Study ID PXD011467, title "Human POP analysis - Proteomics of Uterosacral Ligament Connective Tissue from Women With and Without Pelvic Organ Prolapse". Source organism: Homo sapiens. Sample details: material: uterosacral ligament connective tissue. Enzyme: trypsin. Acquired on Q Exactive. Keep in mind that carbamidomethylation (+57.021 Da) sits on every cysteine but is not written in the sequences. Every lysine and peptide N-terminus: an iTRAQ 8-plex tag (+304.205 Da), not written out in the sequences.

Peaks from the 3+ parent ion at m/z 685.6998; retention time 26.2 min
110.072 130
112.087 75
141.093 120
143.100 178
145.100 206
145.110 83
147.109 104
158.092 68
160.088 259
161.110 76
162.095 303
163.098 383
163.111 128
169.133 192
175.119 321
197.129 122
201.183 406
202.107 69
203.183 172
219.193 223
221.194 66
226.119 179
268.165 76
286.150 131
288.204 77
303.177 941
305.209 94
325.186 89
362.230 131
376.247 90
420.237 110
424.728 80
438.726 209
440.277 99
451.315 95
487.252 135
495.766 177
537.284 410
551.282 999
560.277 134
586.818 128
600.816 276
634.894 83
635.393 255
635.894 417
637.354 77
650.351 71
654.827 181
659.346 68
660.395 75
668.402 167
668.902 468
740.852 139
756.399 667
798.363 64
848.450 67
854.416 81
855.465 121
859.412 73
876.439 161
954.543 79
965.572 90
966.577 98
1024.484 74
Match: DRDGQPQVVPVAADQR (very strong)
Mods: only the fixed ones; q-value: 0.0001; Protein: Tenascin-X (TNXB, P22105); Residues: 1613-1628; Protein's organism: Homo sapiens; Precursor neutral mass: 2054.078 Da
Assigned peaks: 175.119 (y1) | 303.177 (y2) | 560.277 (y5) | 659.346 (y6) | 756.399 (y7) | 855.465 (y8) | 954.543 (y9) | 420.237 (b1) | 876.439 (b5) | 438.726 (b5++) | 487.252 (b6++) | 551.282 (b7++) | 600.816 (b8++) | 650.351 (b9++) | 158.092 (y1-NH3) | 286.150 (y2-NH3) | 859.412 (b5-NH3) | 848.450 (a5) | 268.165 (PVA internal) | 325.186 (PQV internal) | 112.087 (imm. R-NH3)